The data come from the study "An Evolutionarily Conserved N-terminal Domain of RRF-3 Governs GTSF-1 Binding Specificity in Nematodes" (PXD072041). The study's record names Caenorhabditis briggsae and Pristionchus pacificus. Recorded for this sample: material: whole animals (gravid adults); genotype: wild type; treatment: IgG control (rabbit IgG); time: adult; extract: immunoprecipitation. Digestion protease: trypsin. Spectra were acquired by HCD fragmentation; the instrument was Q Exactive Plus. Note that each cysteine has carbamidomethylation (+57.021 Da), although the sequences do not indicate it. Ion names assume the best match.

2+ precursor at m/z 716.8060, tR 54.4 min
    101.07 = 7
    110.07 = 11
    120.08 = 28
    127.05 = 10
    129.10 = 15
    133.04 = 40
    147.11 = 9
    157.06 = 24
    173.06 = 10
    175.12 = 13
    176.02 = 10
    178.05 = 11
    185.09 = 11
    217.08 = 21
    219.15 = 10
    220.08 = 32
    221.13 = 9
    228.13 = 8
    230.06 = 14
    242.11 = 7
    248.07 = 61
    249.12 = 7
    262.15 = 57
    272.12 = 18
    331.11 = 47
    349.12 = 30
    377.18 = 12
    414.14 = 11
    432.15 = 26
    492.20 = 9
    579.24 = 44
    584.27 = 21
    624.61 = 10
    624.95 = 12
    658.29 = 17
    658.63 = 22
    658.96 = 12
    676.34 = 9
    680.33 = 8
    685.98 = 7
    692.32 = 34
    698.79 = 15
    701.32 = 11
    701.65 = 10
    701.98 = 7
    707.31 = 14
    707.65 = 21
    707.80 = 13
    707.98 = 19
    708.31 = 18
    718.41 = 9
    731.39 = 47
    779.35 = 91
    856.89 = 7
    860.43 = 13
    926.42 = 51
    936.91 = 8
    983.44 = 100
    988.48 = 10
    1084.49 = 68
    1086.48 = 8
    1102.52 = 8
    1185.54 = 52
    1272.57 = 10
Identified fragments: 175.12 [y1] | 262.15 [y2] | 377.18 [y3] | 492.20 [y4] | 579.24 [y5] | 692.32 [y6] | 779.35 [y7] | 926.42 [y8] | 983.44 [y9] | 1084.49 [y10] | 1185.54 [y11] | 1272.57 [y12] | 248.07 [b2] | 349.12 [b3] | 584.27 [y11-H2O++] | 230.06 [b2-H2O] | 331.11 [b3-H2O] | 432.15 [b4-H2O] | 133.04 [a1] | 220.08 [a2] | 707.80 [p-H2O++] | 120.08 [imm. F] | 708.31 [p-H2O++ isotope]
What it could be:
* CSTTGFSLSDDSR, 99%
Chemical formula: C56H89N17O25S
Calculated monoisotopic mass: 1431.5936 Da
Matched intensity: 63%
Order taken from the database: none